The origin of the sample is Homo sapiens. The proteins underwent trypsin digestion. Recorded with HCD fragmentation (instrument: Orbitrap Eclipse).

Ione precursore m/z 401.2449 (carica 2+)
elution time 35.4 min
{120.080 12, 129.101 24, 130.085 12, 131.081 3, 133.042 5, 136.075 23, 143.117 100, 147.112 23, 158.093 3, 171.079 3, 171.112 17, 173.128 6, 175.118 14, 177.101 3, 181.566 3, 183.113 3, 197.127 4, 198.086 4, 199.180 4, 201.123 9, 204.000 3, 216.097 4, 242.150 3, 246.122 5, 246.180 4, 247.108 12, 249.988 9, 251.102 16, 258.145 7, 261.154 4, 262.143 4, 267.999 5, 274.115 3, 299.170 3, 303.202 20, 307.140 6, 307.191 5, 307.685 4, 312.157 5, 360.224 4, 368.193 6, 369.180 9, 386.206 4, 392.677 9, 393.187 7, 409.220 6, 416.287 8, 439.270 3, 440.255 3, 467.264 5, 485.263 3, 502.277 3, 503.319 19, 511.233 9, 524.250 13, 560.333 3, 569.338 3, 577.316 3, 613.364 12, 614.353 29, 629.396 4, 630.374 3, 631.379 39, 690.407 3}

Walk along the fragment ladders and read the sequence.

The precursor appears at m/z 401.2449 with charge 2+; its neutral mass is 800.475 Da.

In the y series, reading runs from the C-terminus and begins at water plus a proton (19.018):
y1 147.112: +128.094 = K
y2 246.180: +99.068 = V
y3 303.202: +57.022 = G
y4 416.287: +113.085 = L/I
y5 503.319: +87.032 = S
y6 631.379: +128.060 = Q
Spacing between the final y ion and MH+: 170.10 = tentatively A + V, or G + L/I, order unknown

Stepping through the b ions from the N-terminus, beginning from a proton (1.007):
b2 171.112: +170.105 = tentatively A + V, or G + L/I, order unknown
b3 299.170: +128.058 = Q
b4 386.206: +87.036 = S

That gives <gap 170.105>QSLGVK; these steps do not settle the rest. Any L could be I.

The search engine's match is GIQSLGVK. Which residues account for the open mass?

GI accounts for the 170.105 gap (calc. 170.106).
Calculated mass 800.476 Da; observed 800.475 Da.

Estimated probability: 99%
Explained peaks: a2+ (143.117); y6+ (631.379); y6-NH3+ (614.353); y1-H2O+ (129.101); y1+ (147.112); y3+ (303.202); y5+ (503.319); b2+ (171.112); y6-H2O+ (613.364); y1-NH3+ (130.085); internal SL (201.123); b4-NH3+ (369.180); y4+ (416.287); internal SLG (258.145); internal SL-CO (173.128); b4-H2O+ (368.193); y6-H2O++ (307.191); b4+ (386.206); internal QS-H2O (198.086); y2+ (246.180); internal QS (216.097); y6-NH3++ (307.685); internal IQ (242.150); internal SL-H2O (183.113); b3+ (299.170)